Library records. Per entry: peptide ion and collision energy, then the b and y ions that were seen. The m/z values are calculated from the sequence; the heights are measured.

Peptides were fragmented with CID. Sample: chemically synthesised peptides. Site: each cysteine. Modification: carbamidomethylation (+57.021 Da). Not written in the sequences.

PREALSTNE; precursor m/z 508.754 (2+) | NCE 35
227.624 | 11 "b4²⁺"
254.161 | 11 "b2"
262.103 | 41 "y2"
327.682 | 8 "b6²⁺"
363.151 | 24 "y3"
383.204 | 3 "b3"
435.227 | 49 "b8²⁺"
450.183 | 35 "y4"
454.241 | 16 "b4"
563.267 | 8 "y5"
567.325 | 100 "b5"
654.357 | 43 "b6"
755.405 | 54 "b7"
869.448 | 19 "b8"

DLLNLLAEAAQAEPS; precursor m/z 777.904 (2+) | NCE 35
332.145 | 4 "y3"
342.202 | 3 "b3"
403.182 | 5 "y4"
456.245 | 8 "b4"
531.241 | 13 "y5"
569.329 | 10 "b5"
602.278 | 14 "y6"
673.315 | 42 "y7"
682.413 | 23 "b6"
753.451 | 13 "b7"
802.358 | 17 "y8"
873.395 | 24 "y9"
882.493 | 18 "b8"
953.530 | 15 "b9"
986.479 | 9 "y10"
1024.567 | 21 "b10"
1099.563 | 3 "y11"
1152.626 | 12 "b11"
1213.606 | 3 "y12"
1223.663 | 18 "b12"
1352.706 | 100 "b13"

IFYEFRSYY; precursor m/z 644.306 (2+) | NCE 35
182.081 | 1 "y1"
261.160 | 30 "b2"
345.145 | 6 "y2"
424.223 | 9 "b3"
432.177 | 3 "y3"
472.237 | 1 "b7²⁺"
514.230 | 19 "y7²⁺"
553.266 | 24 "b4"
588.278 | 21 "y4"
700.334 | 4 "b5"
735.346 | 31 "y5"
856.435 | 11 "b6"
864.389 | 28 "y6"
943.467 | 13 "b7"
1027.452 | 100 "y7"
1106.531 | 26 "b8"
1174.520 | 6 "y8"

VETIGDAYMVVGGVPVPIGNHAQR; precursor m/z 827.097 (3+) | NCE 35
303.178 | 1 "y2"
313.162 | 2 "y5²⁺"
330.166 | 3 "b3"
341.673 | 4 "y6²⁺"
398.215 | 3 "y7²⁺"
443.250 | 4 "b4"
446.741 | 19 "y8²⁺"
496.275 | 4 "y9²⁺"
500.271 | 3 "b5"
511.274 | 2 "y4"
544.802 | 19 "y10²⁺"
594.336 | 6 "y11²⁺"
615.298 | 3 "b6"
622.847 | 16 "y12²⁺"
625.316 | 2 "y5"
651.357 | 24 "y13²⁺"
682.338 | 2 "y6"
686.336 | 8 "b7"
700.891 | 14 "y14²⁺"
750.426 | 11 "y15²⁺"
795.422 | 9 "y7"
815.946 | 35 "y16²⁺"
892.475 | 17 "y8"
897.478 | 21 "y17²⁺"
932.996 | 12 "y18²⁺"
980.439 | 5 "b9"
990.510 | 19 "y19²⁺"
991.543 | 9 "y9"
1019.020 | 82 "y20²⁺"
1053.538 | 3 "b21²⁺"
1075.562 | 32 "y21²⁺"
1079.508 | 4 "b10"
1088.596 | 20 "y10"
1126.086 | 100 "y22²⁺"
1153.086 | 5 "b23²⁺"
1178.576 | 4 "b11"
1187.664 | 2 "y11"
1190.608 | 5 "y23²⁺"
1235.598 | 4 "b12"
1244.686 | 1 "y12"
1292.619 | 3 "b13"
1391.688 | 5 "b14"
1587.809 | 1 "b16"

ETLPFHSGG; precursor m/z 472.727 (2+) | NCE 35
220.093 | 2 "y3"
231.098 | 2 "b2"
301.140 | 76 "y6²⁺"
344.182 | 4 "b3"
357.152 | 6 "y4"
357.682 | 10 "y7²⁺"
408.206 | 1 "y8²⁺"
441.234 | 2 "b4"
504.220 | 10 "y5"
588.303 | 1 "b5"
601.273 | 100 "y6"
714.357 | 7 "y7"
725.362 | 1 "b6"

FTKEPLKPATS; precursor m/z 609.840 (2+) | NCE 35
207.098 | 3 "y2"
249.123 | 7 "b2"
357.213 | 8 "y7²⁺"
375.187 | 11 "y4"
377.218 | 13 "b3"
421.735 | 3 "y8²⁺"
422.750 | 3 "b7²⁺"
471.276 | 7 "b8²⁺"
485.782 | 51 "y9²⁺"
503.282 | 11 "y5"
506.261 | 61 "b4"
536.306 | 20 "y10²⁺"
557.319 | 15 "b10²⁺"
713.419 | 100 "y7"
716.398 | 10 "b6"
842.462 | 25 "y8"
844.493 | 28 "b7"
941.545 | 8 "b8"
970.557 | 3 "y9"
1012.583 | 7 "b9"
1071.604 | 3 "y10"

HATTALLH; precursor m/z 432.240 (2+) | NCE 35
156.077 | 84 "y1"
209.103 | 63 "b2"
227.145 | 3 "y4²⁺"
241.622 | 2 "b5²⁺"
269.161 | 20 "y2"
310.151 | 9 "b3"
328.192 | 6 "y6²⁺"
354.706 | 1 "b7²⁺"
382.245 | 24 "y3"
411.199 | 7 "b4"
453.282 | 4 "y4"
482.236 | 10 "b5"
554.330 | 15 "y5"
595.320 | 30 "b6"
655.377 | 76 "y6"
708.404 | 100 "b7"
726.414 | 30 "y7"

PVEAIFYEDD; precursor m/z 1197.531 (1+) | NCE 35
397.208 | 23 "b4"
510.292 | 39 "b5"
541.178 | 5 "y4"
657.361 | 66 "b6"
688.246 | 16 "y5"
801.330 | 15 "y6"
820.424 | 68 "b7"
872.367 | 12 "y7"
949.467 | 100 "b8"
1001.410 | 11 "y8"
1064.494 | 98 "b9"
1100.478 | 2 "y9"

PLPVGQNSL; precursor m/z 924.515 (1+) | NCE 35
407.265 | 2 "b4"
464.287 | 1 "b5"
518.257 | 4 "y5"
592.345 | 5 "b6"
617.325 | 2 "y6"
706.388 | 6 "b7"
714.378 | 100 "y7"
793.420 | 8 "b8"
827.462 | 2 "y8"

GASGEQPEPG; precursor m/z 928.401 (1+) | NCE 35
399.187 | 15 "y4"
402.162 | 4 "b5"
527.246 | 5 "y5"
530.221 | 34 "b6"
627.273 | 4 "b7"
713.310 | 2 "y7"
756.316 | 100 "b8"
800.342 | 15 "y8"
853.369 | 3 "b9"
871.379 | 3 "y9"

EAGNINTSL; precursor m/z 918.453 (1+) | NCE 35
372.151 | 11 "b4"
434.225 | 29 "y4"
485.235 | 71 "b5"
547.309 | 26 "y5"
599.278 | 47 "b6"
661.352 | 8 "y6"
700.326 | 100 "b7"
718.373 | 39 "y7"
787.358 | 100 "b8"

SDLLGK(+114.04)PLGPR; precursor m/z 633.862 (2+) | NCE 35
270.169 | 2 "y5²⁺"
272.172 | 9 "y2"
316.150 | 23 "b3"
329.193 | 14 "y3"
391.238 | 2 "y6²⁺"
413.227 | 7 "b7²⁺"
419.748 | 4 "y7²⁺"
429.234 | 10 "b4"
442.277 | 2 "y4"
476.290 | 16 "y8²⁺"
486.256 | 8 "b5"
532.832 | 16 "y9²⁺"
539.330 | 100 "y5"
546.806 | 2 "b10²⁺"
590.346 | 6 "y10²⁺"
728.394 | 53 "b6"
781.468 | 12 "y6"
825.446 | 2 "b7"
838.489 | 67 "y7"
938.531 | 10 "b8"
951.573 | 8 "y8"
995.552 | 5 "b9"
1092.605 | 1 "b10"